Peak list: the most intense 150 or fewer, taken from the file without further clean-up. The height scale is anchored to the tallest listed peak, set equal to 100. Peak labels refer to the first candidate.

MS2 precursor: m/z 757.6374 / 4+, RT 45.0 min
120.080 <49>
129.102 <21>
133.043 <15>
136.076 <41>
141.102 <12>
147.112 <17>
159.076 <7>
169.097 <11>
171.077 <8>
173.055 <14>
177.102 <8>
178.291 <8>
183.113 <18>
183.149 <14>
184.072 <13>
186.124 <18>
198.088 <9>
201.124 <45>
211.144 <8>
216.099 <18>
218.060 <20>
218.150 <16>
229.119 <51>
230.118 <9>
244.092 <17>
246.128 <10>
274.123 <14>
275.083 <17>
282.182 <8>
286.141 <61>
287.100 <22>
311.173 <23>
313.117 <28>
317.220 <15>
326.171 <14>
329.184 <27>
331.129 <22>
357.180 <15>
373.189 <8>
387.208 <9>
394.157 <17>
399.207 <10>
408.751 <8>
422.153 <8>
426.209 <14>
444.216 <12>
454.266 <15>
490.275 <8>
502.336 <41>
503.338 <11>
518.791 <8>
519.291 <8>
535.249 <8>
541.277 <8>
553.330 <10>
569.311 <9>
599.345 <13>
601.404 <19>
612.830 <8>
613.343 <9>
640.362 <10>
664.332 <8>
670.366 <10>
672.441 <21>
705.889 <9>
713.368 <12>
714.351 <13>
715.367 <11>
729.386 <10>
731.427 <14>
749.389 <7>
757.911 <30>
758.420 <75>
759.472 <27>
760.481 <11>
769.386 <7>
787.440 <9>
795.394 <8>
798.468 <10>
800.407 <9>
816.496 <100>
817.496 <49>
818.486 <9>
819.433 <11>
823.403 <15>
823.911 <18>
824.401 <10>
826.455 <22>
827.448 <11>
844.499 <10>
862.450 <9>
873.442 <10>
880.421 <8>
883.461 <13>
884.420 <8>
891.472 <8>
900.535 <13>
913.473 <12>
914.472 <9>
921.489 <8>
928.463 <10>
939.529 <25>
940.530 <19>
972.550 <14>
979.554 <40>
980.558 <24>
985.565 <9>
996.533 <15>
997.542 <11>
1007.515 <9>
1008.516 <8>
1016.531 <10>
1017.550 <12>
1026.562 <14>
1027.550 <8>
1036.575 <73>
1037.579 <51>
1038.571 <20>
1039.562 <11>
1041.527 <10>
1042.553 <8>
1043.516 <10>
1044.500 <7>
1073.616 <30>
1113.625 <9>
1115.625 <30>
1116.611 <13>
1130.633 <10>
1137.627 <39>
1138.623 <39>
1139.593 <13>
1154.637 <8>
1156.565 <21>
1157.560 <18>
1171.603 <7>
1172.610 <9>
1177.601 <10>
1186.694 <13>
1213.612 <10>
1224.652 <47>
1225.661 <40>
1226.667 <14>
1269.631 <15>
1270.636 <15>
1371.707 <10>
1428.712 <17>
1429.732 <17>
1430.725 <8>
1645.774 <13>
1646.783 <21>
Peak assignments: 147.112 -> y1 +K, 218.150 -> y2 +A, 317.220 -> y3 +V, 502.336 -> y4 +K[+57.0215], 601.404 -> y5 +V, 672.441 -> y6 +A, 759.472 -> y7 +S, 816.496 -> y8 +G, 408.751 -> y8++, 979.554 -> y9 +Y, 490.275 -> y9++, 1036.575 -> y10 +G, 518.791 -> y10++, 1137.627 -> y11 +T, 569.311 -> y11++, 1224.652 -> y12 +S, 612.830 -> y12++, 1371.707 -> y13 +F, 1645.774 -> y16 +GC[+57.0215]G, 823.403 -> y16++, 229.119 -> b2 +ID, 286.141 -> b3 +G, 357.180 -> b4 +A, 444.216 -> b5 +S, 769.386 -> b8 +PLD, 996.533 -> b10 +KV, 1156.565 -> b11 +C[+57.0215], 1269.631 -> b12 +L, 800.407 -> b15++ +IGC[+57.0215], 129.102 -> y1-H2O, 798.468 -> y8-H2O, 1007.515 -> y19-H2O++, 201.124 -> a2, 329.184 -> a4, 159.076 -> internal AS, 173.055 -> internal DG, 183.149 -> internal PL-CO, 198.088 -> internal GAS-H2O, 211.144 -> internal PL, 216.099 -> internal GAS, 218.060 -> internal GC[+57.0215], 244.092 -> internal DGA, 246.128 -> internal C[+57.0215]L-CO, 274.123 -> internal C[+57.0215]L, 275.083 -> internal GC[+57.0215]G, 326.171 -> internal PLD, 373.189 -> internal VC[+57.0215]L, 387.208 -> internal C[+57.0215]LI, 422.153 -> internal GC[+57.0215]GF, 454.266 -> internal PLDK, 713.368 -> internal PLDKVC[+57.0215], 120.080 -> F immonium, 133.043 -> C(cam) immonium, 136.076 -> Y immonium, 503.338 -> y4 13C, 519.291 -> y10++ 13C, 760.481 -> y7 13C, 817.496 -> y8 13C, 823.911 -> y16++ 13C, 980.558 -> y9 13C, 997.542 -> b10 13C, 1037.579 -> y10 13C, 1138.623 -> y11 13C, 1157.560 -> b11 13C, 1225.661 -> y12 13C, 1226.667 -> y12 13C2, 1270.636 -> b12 13C, 1646.783 -> y16 13C
Rank 1: IDGASPLDKVC[+57.0215]LIGC[+57.0215]GFSTGYGSAVK[+57.0215]VAK
Confidence: very likely, 90%
Modified residues: carbamidomethylation on C11, carbamidomethylation on C15 and carbamidomethylation on K26 | Chemical formula: C132H215N35O42S2 | Monoisotopic mass: 3026.5205 Da | Bond coverage: 23 of 28 | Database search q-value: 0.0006 | Precursor neutral mass: 3026.520 Da | Order taken from the database: I1-D2, P6-D8, K9-V10, G14-C15

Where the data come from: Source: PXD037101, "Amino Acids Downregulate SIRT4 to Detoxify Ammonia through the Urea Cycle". Source organism: Mus musculus. The study asks how amino acids regulate ammonia removal and shows that SIRT4 removes lysine carbamylation from ornithine transcarbamylase (OTC K307) to inactivate it. These two runs are carbamyl-lysine-enriched peptide analyses of mouse liver, used to screen for carbamylated proteins. Conditions of this sample: material: liver; extract: carbamyl-lysine peptide immunoenrichment. Proteins were subjected to digestion with trypsin. The mass spectrometer used was Orbitrap Fusion Lumos, with HCD as the fragmentation method.